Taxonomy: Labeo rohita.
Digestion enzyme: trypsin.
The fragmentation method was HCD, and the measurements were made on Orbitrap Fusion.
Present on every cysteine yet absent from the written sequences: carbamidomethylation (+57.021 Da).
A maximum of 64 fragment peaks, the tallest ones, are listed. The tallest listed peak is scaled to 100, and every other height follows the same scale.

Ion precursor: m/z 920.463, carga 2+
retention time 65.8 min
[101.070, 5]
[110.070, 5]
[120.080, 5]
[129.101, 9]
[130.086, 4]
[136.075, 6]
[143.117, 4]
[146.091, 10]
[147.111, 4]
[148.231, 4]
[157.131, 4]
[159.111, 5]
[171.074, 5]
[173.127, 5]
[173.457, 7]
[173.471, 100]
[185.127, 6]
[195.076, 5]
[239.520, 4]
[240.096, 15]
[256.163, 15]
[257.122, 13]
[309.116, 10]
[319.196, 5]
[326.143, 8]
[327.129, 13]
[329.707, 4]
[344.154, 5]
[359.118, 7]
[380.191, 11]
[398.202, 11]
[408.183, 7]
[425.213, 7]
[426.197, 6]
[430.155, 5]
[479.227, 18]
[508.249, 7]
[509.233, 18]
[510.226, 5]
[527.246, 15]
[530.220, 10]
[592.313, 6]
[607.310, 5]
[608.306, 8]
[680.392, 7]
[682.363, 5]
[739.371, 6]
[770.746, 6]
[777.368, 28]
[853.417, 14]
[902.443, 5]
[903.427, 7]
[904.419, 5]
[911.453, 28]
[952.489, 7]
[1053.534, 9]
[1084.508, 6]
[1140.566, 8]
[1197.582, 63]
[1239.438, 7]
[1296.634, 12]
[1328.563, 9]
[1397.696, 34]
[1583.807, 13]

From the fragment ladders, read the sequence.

Precursor m/z 920.463 at 2+ works out to 1838.911 Da neutral mass.

From a start of water plus a proton (19.018), the y ions read from the C-terminal end:
y1 147.111: +128.093 = K
y3 319.196: +172.085 = maybe A + T; order not shown
y4 479.227: +160.031 = C(+57.02)
y5 592.313: +113.086 = L/I
y6 739.371: +147.058 = F
y7 853.417: +114.046 = N
y8 952.489: +99.072 = V
y9 1053.534: +101.045 = T
y10 1140.566: +87.032 = S
y11 1197.582: +57.016 = G
y12 1296.634: +99.052 = V
y13 1397.696: +101.062 = T
y15 1583.807: +186.111 = maybe S + V; order not shown
The last y ion falls 256.11 short of MH+, which corresponds to perhaps Q + Q

b series (read from the N-terminus; start 1.007, a proton):
b2 257.122: +256.115 = perhaps Q + Q
b3 344.154: +87.032 = S

Joining the ladders at b 344.154 and y 1397.696: 99.08 = V

Result: [256.115]SVTVGSTVNFLC[172.085]K, incomplete where a mass is shown. Each L may be isoleucine.

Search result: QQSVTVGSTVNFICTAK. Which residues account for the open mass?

256.115 = QQ (calculated 256.117)
172.085 = TA (calculated 172.085)
The whole peptide comes to 1838.920 Da, against 1838.911 measured.

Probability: 0.90
Peaks accounted for:
ion	m/z
y1	147.111
y3	319.196
y4	479.227
y5	592.313
y6	739.371
y7	853.417
y8	952.489
y9	1053.534
y10	1140.566
y11	1197.582
y12	1296.634
y13	1397.696
y15	1583.807
b2	257.122
b3	344.154
y1-H2O	129.101
y1-NH3	130.086
b2-NH3	240.096
b3-H2O	326.143
b3-NH3	327.129
b4-H2O	425.213
b4-NH3	426.197
b5-NH3	527.246
b11-NH3	1084.508
a1	101.070
precursor-H2O(2+)	911.453
F immonium	120.080